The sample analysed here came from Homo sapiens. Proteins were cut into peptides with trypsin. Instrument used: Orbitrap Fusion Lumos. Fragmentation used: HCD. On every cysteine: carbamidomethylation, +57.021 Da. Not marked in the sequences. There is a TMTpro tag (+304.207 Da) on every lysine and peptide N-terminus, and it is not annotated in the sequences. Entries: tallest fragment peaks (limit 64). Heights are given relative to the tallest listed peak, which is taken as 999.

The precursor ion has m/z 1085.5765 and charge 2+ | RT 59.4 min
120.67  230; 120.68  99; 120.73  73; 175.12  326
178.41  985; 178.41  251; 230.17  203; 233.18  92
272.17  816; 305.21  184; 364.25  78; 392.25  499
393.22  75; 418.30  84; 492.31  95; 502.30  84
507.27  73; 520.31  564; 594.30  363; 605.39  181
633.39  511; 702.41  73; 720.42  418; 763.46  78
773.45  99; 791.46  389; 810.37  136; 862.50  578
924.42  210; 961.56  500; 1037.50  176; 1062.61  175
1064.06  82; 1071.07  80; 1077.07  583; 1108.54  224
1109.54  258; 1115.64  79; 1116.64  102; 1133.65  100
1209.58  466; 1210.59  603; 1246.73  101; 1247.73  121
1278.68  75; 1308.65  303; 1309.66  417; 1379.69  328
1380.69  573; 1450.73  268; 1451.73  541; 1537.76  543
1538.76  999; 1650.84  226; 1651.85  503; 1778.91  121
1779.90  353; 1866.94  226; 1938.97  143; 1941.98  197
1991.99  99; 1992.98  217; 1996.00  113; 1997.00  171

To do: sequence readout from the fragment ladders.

The neutral mass is 2169.138 Da for the 2+ precursor at m/z 1085.5765.

Reading from the C-terminal end, the y series starts at water plus a proton (19.018):
y1 175.12: +156.10 = R
y3 393.22: +218.10 = maybe A + F; order not shown
y4 507.27: +114.05 = N
y5 594.30: +87.03 = S
y7 810.37: +216.07 = maybe D + T, or E + S; order not shown
y8 924.42: +114.05 = N
y9 1037.50: +113.08 = L/I
y10 1108.54: +71.04 = A
y11 1209.58: +101.04 = T
y12 1308.65: +99.07 = V
y13 1379.69: +71.04 = A
y14 1450.73: +71.04 = A
y15 1537.76: +87.03 = S
y16 1650.84: +113.08 = L/I
y17 1778.91: +128.07 = Q
MH+ exceeds the last y ion by 391.24, corresponding to S with the terminal +304.21

Here is the b series, read from the N-terminus and starting from a proton (1.007):
b1 392.25: +391.24 = S with the terminal +304.21
b2 520.31: +128.06 = Q
b3 633.39: +113.08 = L/I
b4 720.42: +87.03 = S
b5 791.46: +71.04 = A
b6 862.50: +71.04 = A
b7 961.56: +99.06 = V
b8 1062.61: +101.05 = T
b9 1133.65: +71.04 = A
b10 1246.73: +113.08 = L/I

What the steps support is SQLSAAVTALN[216.07]SN[218.10]R; they leave the rest open. L = Leu or Ile.

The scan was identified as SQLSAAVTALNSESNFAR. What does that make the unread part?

Gap 216.07 -> SE (216.075)
Gap 218.10 -> FA (218.106)
Whole peptide: calculated 2169.135 Da, measured 2169.138.

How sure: confident
Fragment matches:
m/z 175.12: y1
m/z 305.21: intact tag
m/z 364.25: a1
m/z 392.25: b1
m/z 393.22: y3
m/z 492.31: a2
m/z 502.30: b2-H2O
m/z 507.27: y4
m/z 520.31: b2
m/z 594.30: y5
m/z 605.39: a3
m/z 633.39: b3
m/z 702.41: b4-H2O
m/z 720.42: b4
m/z 763.46: a5
m/z 773.45: b5-H2O
m/z 791.46: b5
m/z 810.37: y7
m/z 862.50: b6
m/z 924.42: y8
m/z 961.56: b7
m/z 1037.50: y9
m/z 1062.61: b8
m/z 1077.07: prec-NH3++
m/z 1108.54: y10
m/z 1109.54: y10 M+1
m/z 1115.64: b9-H2O
m/z 1116.64: b9-H2O M+1
m/z 1133.65: b9
m/z 1209.58: y11
m/z 1210.59: y11 M+1
m/z 1246.73: b10
m/z 1247.73: b10 M+1
m/z 1308.65: y12
m/z 1309.66: y12 M+1
m/z 1379.69: y13
m/z 1450.73: y14
m/z 1537.76: y15
m/z 1538.76: y15 M+1
m/z 1650.84: y16
m/z 1778.91: y17